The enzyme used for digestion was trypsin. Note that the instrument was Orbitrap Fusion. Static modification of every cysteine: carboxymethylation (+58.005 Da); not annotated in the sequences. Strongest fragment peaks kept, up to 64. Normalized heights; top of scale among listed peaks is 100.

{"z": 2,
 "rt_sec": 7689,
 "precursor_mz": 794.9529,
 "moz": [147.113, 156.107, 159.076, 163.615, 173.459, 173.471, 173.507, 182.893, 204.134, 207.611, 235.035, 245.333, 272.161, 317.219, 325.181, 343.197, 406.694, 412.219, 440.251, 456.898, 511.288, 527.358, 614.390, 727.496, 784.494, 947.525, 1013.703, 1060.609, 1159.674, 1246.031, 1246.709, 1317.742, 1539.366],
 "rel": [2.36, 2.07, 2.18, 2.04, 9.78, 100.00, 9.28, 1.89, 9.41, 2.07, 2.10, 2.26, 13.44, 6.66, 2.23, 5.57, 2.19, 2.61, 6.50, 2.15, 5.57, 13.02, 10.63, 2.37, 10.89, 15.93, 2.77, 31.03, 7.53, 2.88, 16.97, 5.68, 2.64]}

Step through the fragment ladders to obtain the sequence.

From precursor m/z 794.9529 and charge 2+, the neutral mass comes to 1587.891 Da.

y series (read from the C-terminus; start 19.018, water plus a proton):
y1 147.113: +128.095 = K
y2 204.134: +57.021 = G
y3 317.219: +113.085 = L/I
y5 527.358: +210.139 = a gap that may be L/I + P (this step gives no order)
y6 614.390: +87.032 = S
y8 784.494: +170.104 = a gap that may be A + V, or G + L/I (this step gives no order)
y9 947.525: +163.031 = M(+31.99)
y10 1060.609: +113.084 = L/I
y11 1159.674: +99.065 = V
y12 1246.709: +87.035 = S
y13 1317.742: +71.033 = A
Taking the last y ion from MH+ leaves 271.16 = an unassigned stretch

b series, N-terminal residue first, counted from a proton (1.007):
b2 159.076: +158.069 = a gap that may be A + S, or G + T (this step gives no order)
b3 272.161: +113.085 = L/I
b4 343.197: +71.036 = A

From these steps alone: <158.069>LASVLM[Dioxidation]<170.104>S<210.139>LGK. Leu and Ile weigh the same, so both are written L.

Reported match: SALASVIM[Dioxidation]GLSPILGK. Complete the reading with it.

SA accounts for the 158.069 gap (calc. 158.069).
GL accounts for the 170.104 gap (calc. 170.106).
PI accounts for the 210.139 gap (calc. 210.137).
The peptide's calculated mass is 1587.891 Da.

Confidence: 90%
Annotation: y1 at 147.113; b2 at 159.076; y2 at 204.134; b3 at 272.161; y3 at 317.219; b4 at 343.197; b5-H2O at 412.219; b6-H2O at 511.288; y5 at 527.358; y6 at 614.390; y8 at 784.494; y9 at 947.525; y10 at 1060.609; y11 at 1159.674; y12 at 1246.709; y13 at 1317.742